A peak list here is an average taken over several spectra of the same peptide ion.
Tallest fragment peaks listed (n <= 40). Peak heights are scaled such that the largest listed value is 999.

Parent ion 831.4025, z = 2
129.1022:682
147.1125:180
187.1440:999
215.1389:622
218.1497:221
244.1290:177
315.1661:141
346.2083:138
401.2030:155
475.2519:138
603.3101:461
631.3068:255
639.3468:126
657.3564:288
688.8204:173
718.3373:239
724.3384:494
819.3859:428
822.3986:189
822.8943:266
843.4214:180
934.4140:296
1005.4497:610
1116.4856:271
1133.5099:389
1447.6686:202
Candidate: TIADKQADTN[Deamidated]QEQAK
Reliability: high, 99%
Not ruled out: none
PTMs: deamidation on N10
Bond coverage: 13 of 14
Protein match: Sec-independent protein translocase protein TatA (tatA, P69428)
Annotation: a2 187.14, y1-H2O 129.10, b2 215.14, y9 1005.45, y13^2 724.34, y5 603.31, y7 819.39, y10 1133.51, y8 934.41, b6 657.36, y10-NH3 1116.49, prec-NH3^2 822.89, y11^2 631.31, y6 718.34, y2 218.15, y13 1447.67, prec-H2O^2 822.40, y1 147.11, b8 843.42, int. DK 244.13, y12^2 688.82, b4 401.20, int. ADK 315.17, y4 475.25, y3 346.21, b6-H2O 639.35

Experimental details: Sample species: Escherichia coli. For these spectra the fragmentation method was HCD.